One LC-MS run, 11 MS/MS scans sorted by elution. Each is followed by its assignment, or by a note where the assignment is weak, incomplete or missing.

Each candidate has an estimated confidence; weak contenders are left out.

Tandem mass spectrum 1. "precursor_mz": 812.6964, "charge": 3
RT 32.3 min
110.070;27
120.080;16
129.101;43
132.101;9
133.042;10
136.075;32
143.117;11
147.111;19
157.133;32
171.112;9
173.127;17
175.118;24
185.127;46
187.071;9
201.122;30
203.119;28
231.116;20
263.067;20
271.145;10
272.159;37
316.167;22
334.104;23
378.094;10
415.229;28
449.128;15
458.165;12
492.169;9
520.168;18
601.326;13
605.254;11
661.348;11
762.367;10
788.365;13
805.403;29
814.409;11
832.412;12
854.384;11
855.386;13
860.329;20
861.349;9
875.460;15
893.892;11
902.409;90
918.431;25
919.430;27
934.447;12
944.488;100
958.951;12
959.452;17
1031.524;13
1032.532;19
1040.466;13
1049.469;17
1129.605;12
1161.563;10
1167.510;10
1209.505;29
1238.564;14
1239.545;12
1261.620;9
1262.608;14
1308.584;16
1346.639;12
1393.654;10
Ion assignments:
- y(1), 175.118
- y(9), 944.488
- y(11), 1129.605
- y(15)++, 788.365
- y(17)++, 902.409
- y(18)++, 958.951
- b(2), 187.071
- b(3), 334.104
- b(4), 449.128
- b(5), 520.168
- b(8), 861.349
- y(17)-NH3++, 893.892
- a(5), 492.169
- int(TVA), 272.159
- int(DM(ox)D), 378.094
- int(PMND), 458.165
- immonium C(cam), 133.042
- y(18)++ M+1, 959.452
Assignment: ADM(ox)DALPMNDGC(cam)GKPWASTVAGR
Chance of being right: 90%
Next best: none found
Probably mixed in: AIMVC(cam)DEPSTMELK, 2+, precursor 812.37. Ions: y(1) 147.111, b(2) 185.127, b(3) 316.167, y(7) 805.403, y(8) 934.447, y(9) 1049.469, y(10) 1209.505

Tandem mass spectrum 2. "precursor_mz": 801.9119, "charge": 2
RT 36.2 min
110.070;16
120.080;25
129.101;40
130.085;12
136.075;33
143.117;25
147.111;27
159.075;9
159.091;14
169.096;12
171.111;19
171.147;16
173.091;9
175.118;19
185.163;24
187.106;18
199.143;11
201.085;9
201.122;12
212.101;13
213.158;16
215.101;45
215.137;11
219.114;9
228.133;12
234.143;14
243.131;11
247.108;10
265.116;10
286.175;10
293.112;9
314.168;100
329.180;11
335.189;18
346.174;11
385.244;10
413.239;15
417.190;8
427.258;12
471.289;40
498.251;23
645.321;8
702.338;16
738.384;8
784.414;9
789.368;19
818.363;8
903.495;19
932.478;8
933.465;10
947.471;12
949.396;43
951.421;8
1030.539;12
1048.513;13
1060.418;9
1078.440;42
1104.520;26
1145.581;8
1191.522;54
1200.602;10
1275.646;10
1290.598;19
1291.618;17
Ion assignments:
- y(1), 147.111
- y(4), 471.289
- y(9), 932.478
- y(11), 1104.520
- b(2), 171.111
- b(3), 228.133
- b(4), 329.180
- y(1)-H2O, 129.101
- y(1)-NH3, 130.085
- a(2), 143.117
- immonium F, 120.080
Assignment: GLGTGLGDEGGFAPNLK
Chance of being right: 90%
Next best: none found
Probably mixed in: VDVVLEC(cam)SGFYTSK, 2+, precursor 802.38. Ions: b(2) 215.101, y(2) 234.143, b(3) 314.168, y(3) 335.189, b(4) 413.239, y(4) 498.251, y(5) 645.321, y(6) 702.338, y(7) 789.368, y(8) 949.396, y(9) 1078.440, y(10) 1191.522, y(11) 1290.598

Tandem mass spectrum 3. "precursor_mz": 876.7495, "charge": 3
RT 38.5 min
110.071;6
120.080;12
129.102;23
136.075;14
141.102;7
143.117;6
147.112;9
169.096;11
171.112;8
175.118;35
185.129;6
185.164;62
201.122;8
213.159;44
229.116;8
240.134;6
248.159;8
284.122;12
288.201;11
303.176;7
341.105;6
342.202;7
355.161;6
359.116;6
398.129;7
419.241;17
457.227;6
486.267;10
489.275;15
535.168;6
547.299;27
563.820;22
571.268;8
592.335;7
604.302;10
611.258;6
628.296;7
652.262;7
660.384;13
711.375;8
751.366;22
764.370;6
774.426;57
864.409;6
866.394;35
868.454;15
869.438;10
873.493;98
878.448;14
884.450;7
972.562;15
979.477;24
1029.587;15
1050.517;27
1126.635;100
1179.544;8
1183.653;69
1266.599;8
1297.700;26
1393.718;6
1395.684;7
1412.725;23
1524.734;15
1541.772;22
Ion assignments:
- y(1), 175.118
- y(2), 303.176
- y(4), 489.275
- y(5), 604.302
- y(6), 751.366
- y(7), 866.394
- y(8), 979.477
- y(9), 1050.517
- y(11), 1266.599
- b(2), 171.112
- a(2), 143.117
- immonium F, 120.080
Assignment: IGLGGGAASSMTTGSNSEALDFDSVQR
Chance of being right: 90%
Next best: none found
Probably mixed in: LVEDNGPGVVNIQMIR, 2+, precursor 877.47. Ions: b(2) 213.159, y(2) 288.201, b(3) 342.202, y(3) 419.241, b(4) 457.227, y(4) 547.299, b(5) 571.268, y(5) 660.384, y(6) 774.426, y(7) 873.493, y(8) 972.562, y(9) 1029.587, y(10) 1126.635, y(11) 1183.653, y(12) 1297.700, y(13) 1412.725, y(14) 1541.772

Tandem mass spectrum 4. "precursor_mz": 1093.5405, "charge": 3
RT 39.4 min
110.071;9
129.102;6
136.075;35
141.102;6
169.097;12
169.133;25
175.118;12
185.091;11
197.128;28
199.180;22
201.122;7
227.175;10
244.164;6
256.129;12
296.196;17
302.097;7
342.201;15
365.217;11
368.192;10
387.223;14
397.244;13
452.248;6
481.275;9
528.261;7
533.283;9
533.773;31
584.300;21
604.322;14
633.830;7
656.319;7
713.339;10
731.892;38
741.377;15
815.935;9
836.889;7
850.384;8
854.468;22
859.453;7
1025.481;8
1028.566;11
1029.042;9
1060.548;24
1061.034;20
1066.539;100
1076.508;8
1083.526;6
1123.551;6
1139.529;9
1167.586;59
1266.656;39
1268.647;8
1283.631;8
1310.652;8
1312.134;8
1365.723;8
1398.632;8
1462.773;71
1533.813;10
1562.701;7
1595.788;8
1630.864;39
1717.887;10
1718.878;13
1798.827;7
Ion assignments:
- y(1), 175.118
- y(4), 533.283
- y(5), 604.322
- y(6), 741.377
- y(7), 854.468
- y(9), 1066.539
- y(9)++, 533.773
- y(10), 1167.586
- y(10)++, 584.300
- y(11), 1266.656
- y(11)++, 633.830
- y(12), 1365.723
- y(13), 1462.773
- y(13)++, 731.892
- y(14), 1533.813
- y(15), 1630.864
- y(15)++, 815.935
- y(16), 1717.887
- y(16)++, 859.453
- y(25)++, 1283.631
- y(26)++, 1312.134
- b(2), 227.175
- b(3), 342.201
- b(5), 528.261
- b(6), 656.319
- b(7), 713.339
- b(10), 1025.481
- b(12), 1139.529
- b(15), 1398.632
- a(2), 199.180
- int(PA-CO), 141.102
- int(PA), 169.097
- int(PV-CO), 169.133
- int(SP), 185.091
- int(PV), 197.128
- int(VT), 201.122
- int(SPA), 256.129
- int(PVV), 296.196
- int(DAD), 302.097
- int(PAPV), 365.217
- int(PVVT), 397.244
- immonium H, 110.071
- immonium Y, 136.075
- y(16) M+1, 1718.878
Assignment: LLDADQGPNTGGMGAYSPAPVVTPDIHAQVMR
Chance of being right: 99%
Next best: none found

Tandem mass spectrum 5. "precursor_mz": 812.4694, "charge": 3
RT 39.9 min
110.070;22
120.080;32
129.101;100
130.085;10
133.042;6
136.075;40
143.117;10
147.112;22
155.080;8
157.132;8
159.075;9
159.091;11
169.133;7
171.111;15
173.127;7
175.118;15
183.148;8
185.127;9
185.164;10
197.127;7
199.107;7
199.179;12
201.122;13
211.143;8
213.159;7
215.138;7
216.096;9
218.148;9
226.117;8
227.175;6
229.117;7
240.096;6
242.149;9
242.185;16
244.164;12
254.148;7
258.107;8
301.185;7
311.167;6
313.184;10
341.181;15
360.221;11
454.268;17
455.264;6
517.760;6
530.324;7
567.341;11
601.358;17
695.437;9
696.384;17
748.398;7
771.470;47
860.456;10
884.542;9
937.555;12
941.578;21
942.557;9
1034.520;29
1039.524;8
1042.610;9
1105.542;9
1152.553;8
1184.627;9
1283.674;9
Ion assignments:
- y(1), 147.112
- y(2), 218.148
- y(4), 360.221
- y(6), 530.324
- y(7), 601.358
- y(7)++, 301.185
- y(9), 771.470
- y(10), 884.542
- y(11), 941.578
- y(12), 1042.610
- b(2), 242.185
- b(5)++, 242.149
- b(7), 695.437
- b(9), 937.555
- y(1)-H2O, 129.101
- y(1)-NH3, 130.085
- y(2)-NH3, 201.122
- y(15)-NH3, 1283.674
- int(GLAA), 313.184
- int(PGSV), 341.181
- int(PGSVII), 567.341
Assignment: LKPGSVIIEPTSGNTGIGLAAVAAAK
Chance of being right: 99%
Next best: none found

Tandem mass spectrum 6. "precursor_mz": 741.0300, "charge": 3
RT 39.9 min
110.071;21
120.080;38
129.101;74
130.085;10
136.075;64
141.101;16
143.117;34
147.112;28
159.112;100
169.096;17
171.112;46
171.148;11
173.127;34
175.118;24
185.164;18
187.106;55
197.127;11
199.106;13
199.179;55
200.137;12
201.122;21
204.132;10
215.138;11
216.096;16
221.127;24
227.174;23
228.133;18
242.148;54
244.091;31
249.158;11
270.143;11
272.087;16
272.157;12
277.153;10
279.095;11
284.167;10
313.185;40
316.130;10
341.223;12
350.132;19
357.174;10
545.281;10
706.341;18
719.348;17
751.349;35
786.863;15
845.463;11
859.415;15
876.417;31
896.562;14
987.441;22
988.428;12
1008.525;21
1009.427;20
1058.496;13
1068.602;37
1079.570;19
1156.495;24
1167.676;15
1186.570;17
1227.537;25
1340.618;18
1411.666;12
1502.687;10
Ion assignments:
- y(1), 175.118
- y(7), 706.341
- y(10), 1009.427
- y(11), 1156.495
- y(12), 1227.537
- y(13), 1340.618
- y(14), 1411.666
- y(18)++, 876.417
- b(2), 227.174
- a(2), 199.179
- int(PTA), 270.143
- int(INE), 357.174
- immonium F, 120.080
Assignment: IINEPTAAALAFGMDKGGSSDR
Chance of being right: 90%
Next best: none found

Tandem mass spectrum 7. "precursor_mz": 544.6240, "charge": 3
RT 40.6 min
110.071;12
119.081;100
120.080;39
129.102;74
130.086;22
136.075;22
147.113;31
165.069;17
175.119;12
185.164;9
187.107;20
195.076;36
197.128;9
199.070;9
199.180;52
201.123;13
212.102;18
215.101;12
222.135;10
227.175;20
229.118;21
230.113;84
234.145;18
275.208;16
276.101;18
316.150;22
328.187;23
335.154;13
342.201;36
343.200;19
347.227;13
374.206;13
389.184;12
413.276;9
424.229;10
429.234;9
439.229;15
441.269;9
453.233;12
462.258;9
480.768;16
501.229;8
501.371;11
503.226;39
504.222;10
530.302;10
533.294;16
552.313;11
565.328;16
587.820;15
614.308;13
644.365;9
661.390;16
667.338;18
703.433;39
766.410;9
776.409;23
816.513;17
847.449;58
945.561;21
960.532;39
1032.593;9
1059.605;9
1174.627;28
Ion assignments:
- y(1), 147.113
- y(2), 275.208
- y(4), 501.371
- y(6), 703.433
- y(7), 816.513
- y(8), 945.561
- y(9), 1032.593
- y(10)++, 565.328
- b(2), 276.101
- b(3), 389.184
- b(4), 503.226
- y(1)-H2O, 129.102
- y(1)-NH3, 130.086
- b(2)-CH4SO, 212.102
- b(4)-CH4SO, 439.229
Assignment: M(ox)QLNPSEISDLLKK
Chance of being right: 90%
Next best: none found
Probably mixed in: TQLIDVIADKADLSK, 3+, precursor 543.97. Ions: b(2) 230.113, y(2) 234.145, b(3) 343.200, y(3) 347.227, y(4) 462.258, y(5) 533.294, y(6) 661.390, y(7) 776.409, y(8) 847.449, y(9) 960.532, y(10) 1059.605, y(11) 1174.627

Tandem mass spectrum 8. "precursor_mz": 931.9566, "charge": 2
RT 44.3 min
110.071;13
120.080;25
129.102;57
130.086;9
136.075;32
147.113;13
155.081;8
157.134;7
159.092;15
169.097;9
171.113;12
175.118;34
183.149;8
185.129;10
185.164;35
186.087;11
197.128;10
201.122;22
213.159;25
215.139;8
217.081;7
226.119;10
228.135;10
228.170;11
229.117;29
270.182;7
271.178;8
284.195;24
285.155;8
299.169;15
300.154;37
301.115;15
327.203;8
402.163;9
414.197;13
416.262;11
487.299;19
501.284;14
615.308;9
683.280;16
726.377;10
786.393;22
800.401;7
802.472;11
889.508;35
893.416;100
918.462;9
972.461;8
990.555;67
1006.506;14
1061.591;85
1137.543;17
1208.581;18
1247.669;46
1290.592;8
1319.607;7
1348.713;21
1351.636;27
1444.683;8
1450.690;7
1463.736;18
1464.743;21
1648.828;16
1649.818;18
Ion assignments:
- y(1), 147.113
- y(6), 683.280
- y(8), 893.416
- y(9), 1006.506
- y(10), 1137.543
- y(11), 1208.581
- y(13), 1450.690
- b(2), 229.117
- b(3), 300.154
- b(7), 726.377
- y(1)-H2O, 129.102
- y(1)-NH3, 130.086
- y(12)-NH3, 1319.607
- a(2), 201.122
- int(ALN), 299.169
Assignment: DLALNQAMIPLGSC(cam)TMK
Chance of being right: 90%
Next best: none found
Probably mixed in: VLGGADTWATSTTIAGALR, 2+, precursor 931.00. Ions: y(1) 175.118, b(2) 213.159, b(3) 270.182, b(4) 327.203, y(4) 416.262, y(5) 487.299, y(8) 802.472, y(9) 889.508, y(10) 990.555, y(11) 1061.591, y(12) 1247.669, y(13) 1348.713, y(14) 1463.736, y(17) 1648.828

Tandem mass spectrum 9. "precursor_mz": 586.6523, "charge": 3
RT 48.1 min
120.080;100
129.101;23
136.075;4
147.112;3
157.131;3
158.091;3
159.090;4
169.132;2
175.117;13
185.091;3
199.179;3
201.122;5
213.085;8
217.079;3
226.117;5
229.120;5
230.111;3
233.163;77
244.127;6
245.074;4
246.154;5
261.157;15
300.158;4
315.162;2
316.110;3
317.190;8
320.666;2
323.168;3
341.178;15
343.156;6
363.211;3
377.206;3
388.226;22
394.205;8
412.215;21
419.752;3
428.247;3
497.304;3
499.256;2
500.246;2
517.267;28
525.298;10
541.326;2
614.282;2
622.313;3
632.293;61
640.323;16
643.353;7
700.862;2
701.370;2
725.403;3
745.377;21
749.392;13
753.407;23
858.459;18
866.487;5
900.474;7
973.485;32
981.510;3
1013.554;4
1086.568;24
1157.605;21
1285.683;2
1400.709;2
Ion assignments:
- y(1), 175.117
- y(2), 246.154
- y(3), 317.190
- y(4), 388.226
- y(5), 517.267
- y(6), 632.293
- y(7), 745.377
- y(8), 858.459
- y(9), 973.485
- y(10), 1086.568
- y(11), 1157.605
- y(12)++, 643.353
- y(13)++, 700.862
- y(14)++, 749.392
- b(2), 261.157
- b(8), 900.474
- b(9), 1013.554
- y(1)-NH3, 158.091
- y(5)-H2O, 499.256
- y(5)-NH3, 500.246
- y(6)-H2O, 614.282
- a(2), 233.163
- int(PD-CO), 185.091
- int(PD), 213.085
- int(DE-CO), 217.079
- int(DK), 244.127
- int(DE), 245.074
- int(DKA), 315.162
- int(DEA), 316.110
- int(PDK), 341.178
- int(EAAA), 343.156
- int(PDKA), 412.215
- int(DKAI), 428.247
- int(PDKAI), 525.298
- int(PDKAID), 640.323
- immonium F, 120.080
- y(13)++ M+1, 701.370
Assignment: FLPDKAIDLIDEAAAR
Chance of being right: 99%
Next best: none found

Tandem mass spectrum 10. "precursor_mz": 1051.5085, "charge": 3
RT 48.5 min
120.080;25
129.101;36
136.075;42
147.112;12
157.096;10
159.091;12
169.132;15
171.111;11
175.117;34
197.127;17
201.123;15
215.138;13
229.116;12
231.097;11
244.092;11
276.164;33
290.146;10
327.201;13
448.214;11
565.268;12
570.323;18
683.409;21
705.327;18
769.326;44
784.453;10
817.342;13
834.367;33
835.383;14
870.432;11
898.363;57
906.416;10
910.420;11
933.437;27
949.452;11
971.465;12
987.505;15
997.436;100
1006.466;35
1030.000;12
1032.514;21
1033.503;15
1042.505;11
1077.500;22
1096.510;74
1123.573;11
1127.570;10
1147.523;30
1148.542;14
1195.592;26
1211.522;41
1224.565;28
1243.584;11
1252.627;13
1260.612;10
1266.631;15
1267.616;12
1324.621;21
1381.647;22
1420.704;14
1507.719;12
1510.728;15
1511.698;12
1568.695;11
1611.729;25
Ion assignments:
- y(1), 175.117
- y(2), 290.146
- y(4), 565.268
- y(6), 769.326
- y(7), 898.363
- y(8), 997.436
- y(9), 1096.510
- y(10), 1211.522
- y(11), 1324.621
- y(13), 1568.695
- b(2), 157.096
- b(6), 570.323
- b(7), 683.409
- b(8), 784.453
- y(6)-CH4SO, 705.327
- y(7)-CH4SO, 834.367
- y(8)-CH4SO, 933.437
- y(11)-CH4SO, 1260.612
- b(18)-NH3++, 906.416
- a(2), 129.101
- int(GL), 171.111
- int(IT-H2O), 197.127
- int(TV), 201.123
- int(IT), 215.138
- int(VE), 229.116
- immonium F, 120.080
Assignment: VGKEGVITVEDGTGLEDELDVVEGM(ox)QFDR
Chance of being right: 50%
Next best: VGKEGVITVEDGTGLQDELDVVEGM(ox)QFDR with an M+1 precursor, 40%; VGKEGVITVEEGSGLENELDVVEGM(ox)QFDR with an M+1 precursor, 5%
The fragments do not clearly separate these candidates.
Probably mixed in: GVLGYTEDAVVSSDFLGDTR, 2+, precursor 1051.01. Ions: y(2) 276.164, b(4) 327.201, y(4) 448.214, b(8) 835.383, y(8) 910.420, y(11) 1195.592, y(12) 1266.631, y(13) 1381.647

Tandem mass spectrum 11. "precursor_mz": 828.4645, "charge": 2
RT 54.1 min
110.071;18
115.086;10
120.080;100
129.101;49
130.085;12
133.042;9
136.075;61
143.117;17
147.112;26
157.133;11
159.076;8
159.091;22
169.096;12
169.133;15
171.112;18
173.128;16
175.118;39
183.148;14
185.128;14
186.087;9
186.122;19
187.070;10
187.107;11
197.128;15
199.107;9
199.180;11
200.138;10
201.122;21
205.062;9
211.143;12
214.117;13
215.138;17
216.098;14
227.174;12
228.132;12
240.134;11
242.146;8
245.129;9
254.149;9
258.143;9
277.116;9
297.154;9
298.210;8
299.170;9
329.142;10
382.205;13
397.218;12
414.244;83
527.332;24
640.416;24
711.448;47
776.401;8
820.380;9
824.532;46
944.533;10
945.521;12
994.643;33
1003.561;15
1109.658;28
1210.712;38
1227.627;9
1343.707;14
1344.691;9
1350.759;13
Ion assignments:
- y(1), 175.118
- y(4), 414.244
- y(5), 527.332
- y(6), 640.416
- y(7), 711.448
- y(8), 824.532
- y(10), 994.643
- y(11), 1109.658
- y(12), 1210.712
- b(3), 242.146
- b(4), 299.170
- y(4)-NH3, 397.218
- b(5)-CH4SO, 382.205
- int(GLG), 228.132
- int(PAA), 240.134
- int(LLA), 298.210
Assignment: AGLGM(ox)TDGLLALLPAAR
Chance of being right: 99%
Next best: none found

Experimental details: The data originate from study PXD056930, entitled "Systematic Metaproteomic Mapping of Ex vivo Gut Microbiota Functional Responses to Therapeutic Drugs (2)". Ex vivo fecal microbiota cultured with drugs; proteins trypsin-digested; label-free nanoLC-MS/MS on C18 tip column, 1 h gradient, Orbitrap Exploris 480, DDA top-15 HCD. Experimental condition: organism: human gut metagenome; material: feces (ex vivo cultured gut microbiota). Protease: trypsin. Acquired on Orbitrap Exploris 480 with HCD.